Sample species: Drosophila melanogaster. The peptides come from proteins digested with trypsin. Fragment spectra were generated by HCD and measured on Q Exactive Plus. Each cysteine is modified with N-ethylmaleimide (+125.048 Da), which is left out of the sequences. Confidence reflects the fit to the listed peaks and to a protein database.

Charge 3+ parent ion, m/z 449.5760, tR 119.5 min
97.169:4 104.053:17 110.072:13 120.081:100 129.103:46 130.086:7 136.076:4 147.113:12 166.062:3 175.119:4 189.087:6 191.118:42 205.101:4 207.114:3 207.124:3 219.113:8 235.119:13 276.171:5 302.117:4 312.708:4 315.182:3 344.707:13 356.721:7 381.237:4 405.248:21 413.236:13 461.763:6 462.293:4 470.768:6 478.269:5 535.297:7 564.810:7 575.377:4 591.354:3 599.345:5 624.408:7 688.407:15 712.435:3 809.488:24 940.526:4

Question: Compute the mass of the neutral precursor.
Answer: 1345.706 Da, which is the difference m/z − 1.00728 multiplied by 3.

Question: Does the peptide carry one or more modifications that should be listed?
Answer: No, none.

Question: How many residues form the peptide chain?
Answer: Residue count: 12.

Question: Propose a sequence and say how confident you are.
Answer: AFSTMPHLTTLK
Reliability: confident

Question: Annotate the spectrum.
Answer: 120.081 imm F | 129.103 y1-H2O | 191.118 a2 | 809.488 y7 | 405.248 y7++ | 104.053 imm M | 235.119 internal PH | 110.072 imm H | 147.113 y1 | 219.113 b2 | 356.721 y6++ | 130.086 y1-NH3 | 564.810 y10++ | 461.763 y8-H2O++ | 470.768 y8++ | 189.087 internal ST | 575.377 y5 | 940.526 y8 | 462.293 y4 | 712.435 y6 | 207.124 internal PH-CO